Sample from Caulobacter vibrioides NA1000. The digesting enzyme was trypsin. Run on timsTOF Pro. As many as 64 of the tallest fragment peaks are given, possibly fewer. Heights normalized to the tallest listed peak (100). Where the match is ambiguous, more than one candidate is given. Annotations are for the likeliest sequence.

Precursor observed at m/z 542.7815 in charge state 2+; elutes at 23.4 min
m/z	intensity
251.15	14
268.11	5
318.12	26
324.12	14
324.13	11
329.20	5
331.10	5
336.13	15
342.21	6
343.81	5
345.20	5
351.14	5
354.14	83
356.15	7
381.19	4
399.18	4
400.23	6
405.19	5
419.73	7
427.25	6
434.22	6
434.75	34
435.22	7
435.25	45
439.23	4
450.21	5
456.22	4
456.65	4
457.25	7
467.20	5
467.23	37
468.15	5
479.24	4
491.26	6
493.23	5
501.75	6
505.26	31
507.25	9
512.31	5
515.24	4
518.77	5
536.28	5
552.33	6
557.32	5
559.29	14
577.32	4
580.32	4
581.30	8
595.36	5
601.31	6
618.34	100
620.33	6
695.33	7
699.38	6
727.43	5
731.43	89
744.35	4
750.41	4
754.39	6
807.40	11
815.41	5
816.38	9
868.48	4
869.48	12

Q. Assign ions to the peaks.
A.
318.12  y2-NH3
336.13  b3-H2O
354.14  b3
434.22  y3
434.75  y7++
439.23  a4
467.23  b4
505.26  y4
580.32  b5
601.31  y5-NH3
618.34  y5
731.43  y6
750.41  b7
868.48  y7

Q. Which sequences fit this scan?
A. SEHLLAVC[Carbamidomethyl]R (confidence 0.99)